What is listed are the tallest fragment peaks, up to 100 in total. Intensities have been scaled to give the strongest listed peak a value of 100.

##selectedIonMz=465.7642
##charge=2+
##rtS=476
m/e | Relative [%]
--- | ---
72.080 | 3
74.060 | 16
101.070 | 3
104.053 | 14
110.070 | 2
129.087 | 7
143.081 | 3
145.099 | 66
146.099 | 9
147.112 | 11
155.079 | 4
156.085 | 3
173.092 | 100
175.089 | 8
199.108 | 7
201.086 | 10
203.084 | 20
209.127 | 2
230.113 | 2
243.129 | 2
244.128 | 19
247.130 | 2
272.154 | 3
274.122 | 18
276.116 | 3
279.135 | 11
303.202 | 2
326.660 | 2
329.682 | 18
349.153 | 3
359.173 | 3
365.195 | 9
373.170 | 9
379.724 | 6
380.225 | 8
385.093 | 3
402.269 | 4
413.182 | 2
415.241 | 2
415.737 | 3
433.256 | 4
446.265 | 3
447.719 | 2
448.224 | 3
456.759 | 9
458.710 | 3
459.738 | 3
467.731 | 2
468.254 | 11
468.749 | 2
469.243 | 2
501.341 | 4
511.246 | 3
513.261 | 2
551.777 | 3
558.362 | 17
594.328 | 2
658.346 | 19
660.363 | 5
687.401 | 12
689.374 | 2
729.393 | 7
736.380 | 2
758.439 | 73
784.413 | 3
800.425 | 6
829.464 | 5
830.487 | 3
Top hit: TAAEGVVGVK (high)
Calculated monoisotopic mass: 929.5182 Da; Precursor error: -4.7 ppm; Explained intensity: 60%; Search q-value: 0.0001; Protein's organism: Methylotuvimicrobium alcaliphilum; Residues the ladder does not order: G8-V9
Peak assignments:
mz,ion
173.092,b2
758.439,y8
145.099,a2
244.128,b3
558.362,y6
74.060,a1
687.401,y7
147.112,y1
201.086,internal AE
456.759,precursor-H2O^2+
373.170,b4
379.724,y8^2+
829.464,y9
402.269,y4
155.079,b2-H2O
501.341,y5
72.080,imm. V
143.081,internal AA
511.246,b6-H2O
784.413,b9
415.241,y9^2+
303.202,y3

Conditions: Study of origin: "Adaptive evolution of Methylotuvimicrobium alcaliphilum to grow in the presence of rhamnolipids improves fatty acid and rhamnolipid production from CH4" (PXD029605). Species of origin: Methylotuvimicrobium alcaliphilum 20Z. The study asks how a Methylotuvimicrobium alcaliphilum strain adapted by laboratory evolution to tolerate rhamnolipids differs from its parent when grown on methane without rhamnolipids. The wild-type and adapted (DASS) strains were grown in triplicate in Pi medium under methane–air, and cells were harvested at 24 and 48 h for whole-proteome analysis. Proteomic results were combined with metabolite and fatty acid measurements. Sample conditions: material: cells; medium: Pi medium with methane. enzyme=trypsin. Which instrument? 6550 iFunnel Q-TOF LC/MS.